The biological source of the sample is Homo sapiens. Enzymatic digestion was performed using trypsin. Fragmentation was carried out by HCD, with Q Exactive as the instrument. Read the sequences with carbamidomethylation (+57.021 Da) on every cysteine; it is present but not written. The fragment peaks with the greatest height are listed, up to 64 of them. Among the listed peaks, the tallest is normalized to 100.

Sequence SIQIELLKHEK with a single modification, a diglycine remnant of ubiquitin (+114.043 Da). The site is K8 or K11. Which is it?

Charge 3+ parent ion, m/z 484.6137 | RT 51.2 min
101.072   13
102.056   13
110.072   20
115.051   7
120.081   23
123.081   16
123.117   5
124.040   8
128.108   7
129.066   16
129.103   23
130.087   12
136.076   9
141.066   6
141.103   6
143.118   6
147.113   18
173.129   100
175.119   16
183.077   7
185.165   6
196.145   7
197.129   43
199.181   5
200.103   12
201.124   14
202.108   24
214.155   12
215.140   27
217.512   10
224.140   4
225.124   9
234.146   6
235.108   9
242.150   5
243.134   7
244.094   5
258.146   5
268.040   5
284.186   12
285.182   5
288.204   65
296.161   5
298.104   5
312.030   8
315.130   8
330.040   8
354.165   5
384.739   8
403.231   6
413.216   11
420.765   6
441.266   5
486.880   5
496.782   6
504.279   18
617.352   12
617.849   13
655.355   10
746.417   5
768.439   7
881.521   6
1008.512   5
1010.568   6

Compatible with y1 at 147.113 and y3 at 413.216: K8. Not compatible: K11. The peptide is SIQIELLK[+114.0429]HEK, with the modification on K8.

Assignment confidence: 0.99
Peak annotations:
m/z 101.07: imm Q
m/z 102.06: imm E
m/z 110.07: imm H
m/z 129.10: y1-H2O
m/z 130.09: y1-NH3
m/z 147.11: y1
m/z 173.13: a2
m/z 201.12: b2
m/z 258.15: y2-H2O
m/z 413.22: y3
m/z 441.27: y6++
m/z 496.78: y7-H2O++
m/z 617.35: y9-H2O++
m/z 617.85: y9-NH3++
m/z 655.36: y4
m/z 768.44: y5
m/z 881.52: y6
m/z 1010.57: y7